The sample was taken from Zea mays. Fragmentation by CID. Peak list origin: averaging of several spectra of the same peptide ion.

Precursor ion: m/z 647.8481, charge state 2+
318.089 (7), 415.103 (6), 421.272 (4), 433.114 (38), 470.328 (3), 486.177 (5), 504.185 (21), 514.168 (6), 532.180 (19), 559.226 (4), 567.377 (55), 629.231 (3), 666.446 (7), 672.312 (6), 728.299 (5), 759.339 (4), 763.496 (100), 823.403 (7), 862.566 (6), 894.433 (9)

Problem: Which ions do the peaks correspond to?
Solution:
* 470.33 = y4
* 567.38 = y5 +P
* 666.45 = y6 +V
* 763.50 = y7 +P
* 862.57 = y8 +V
* 318.09 = b3 +SDD
* 433.11 = b4 +D
* 532.18 = b5 +V
* 629.23 = b6 +P
* 728.30 = b7 +V
* 415.10 = b4-H2O
* 514.17 = b5-H2O
* 504.19 = a5
* 421.27 = int PPLL

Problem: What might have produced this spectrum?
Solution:
* SDDDVPVPPLLK 0.99

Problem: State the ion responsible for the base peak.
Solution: The ion y7 gives the peak at m/z 763.496; it corresponds to the last 7 residues (PVPPLLK), charge 1+.

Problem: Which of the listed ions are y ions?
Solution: y4, y5, y6, y7 and y8.

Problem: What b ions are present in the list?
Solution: b3, b4, b5, b6 and b7.

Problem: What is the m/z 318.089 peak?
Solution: The signal at m/z 318.089 is annotated b3: the first 3 residues (SDD), charge 1+.